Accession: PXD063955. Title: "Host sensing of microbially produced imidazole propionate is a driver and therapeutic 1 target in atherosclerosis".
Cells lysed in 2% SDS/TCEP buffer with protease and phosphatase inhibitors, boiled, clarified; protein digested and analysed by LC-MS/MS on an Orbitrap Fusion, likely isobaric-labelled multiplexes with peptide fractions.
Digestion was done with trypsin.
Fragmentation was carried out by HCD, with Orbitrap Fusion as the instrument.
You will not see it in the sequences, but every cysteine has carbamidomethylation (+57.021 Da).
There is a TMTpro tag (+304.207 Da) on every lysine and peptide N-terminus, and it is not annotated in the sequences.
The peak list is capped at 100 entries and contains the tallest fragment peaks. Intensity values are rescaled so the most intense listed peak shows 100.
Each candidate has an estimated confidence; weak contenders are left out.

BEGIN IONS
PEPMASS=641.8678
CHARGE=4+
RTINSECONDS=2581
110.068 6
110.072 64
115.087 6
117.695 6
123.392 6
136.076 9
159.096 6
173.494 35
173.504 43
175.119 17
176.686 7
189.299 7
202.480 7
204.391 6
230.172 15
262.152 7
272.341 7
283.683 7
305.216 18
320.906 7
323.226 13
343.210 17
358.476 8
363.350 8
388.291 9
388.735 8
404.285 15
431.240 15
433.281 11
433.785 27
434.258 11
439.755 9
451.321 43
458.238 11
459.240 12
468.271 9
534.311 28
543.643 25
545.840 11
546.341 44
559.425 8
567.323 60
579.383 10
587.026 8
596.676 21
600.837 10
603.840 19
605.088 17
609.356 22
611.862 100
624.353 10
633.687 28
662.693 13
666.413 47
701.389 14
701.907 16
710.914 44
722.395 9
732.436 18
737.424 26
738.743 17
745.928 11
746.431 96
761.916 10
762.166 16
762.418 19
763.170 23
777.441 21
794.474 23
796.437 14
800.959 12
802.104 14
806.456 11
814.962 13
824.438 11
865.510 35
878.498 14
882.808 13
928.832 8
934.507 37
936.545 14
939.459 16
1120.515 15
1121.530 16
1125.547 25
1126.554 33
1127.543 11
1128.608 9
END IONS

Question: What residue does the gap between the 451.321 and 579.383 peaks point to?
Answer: The spacing of 128.062 matches glutamine (Q), whose residue mass is 128.059.

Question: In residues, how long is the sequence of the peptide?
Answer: It contains 15 residues.

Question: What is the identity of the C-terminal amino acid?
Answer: K, that is, lysine.

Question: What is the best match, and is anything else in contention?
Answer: EKPQMPTAHAAQSQK (secure)

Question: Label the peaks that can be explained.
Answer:
| m/z | ion |
|---|---|
| 451.32 | y1 |
| 579.38 | y2 |
| 666.41 | y3 |
| 794.47 | y4 |
| 865.51 | y5 |
| 936.55 | y6 |
| 434.26 | b1 |
| 433.79 | b2++ |
| 546.34 | b4++ |
| 611.86 | b5++ |
| 710.91 | b7++ |
| 746.43 | b8++ |
| 814.96 | b9++ |
| 543.64 | b9+++ |
| 567.32 | b10+++ |
| 633.69 | b12+++ |
| 662.69 | b13+++ |
| 777.44 | y4-NH3 |
| 388.74 | y4-H2O++ |
| 701.91 | b7-H2O++ |
| 737.42 | b8-H2O++ |
| 110.07 | immonium H |
| 305.22 | intact tag |

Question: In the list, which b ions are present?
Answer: b1, b2, b4, b5, b7, b8, b9, b10, b12 and b13.

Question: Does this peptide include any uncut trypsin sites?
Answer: Count: 0.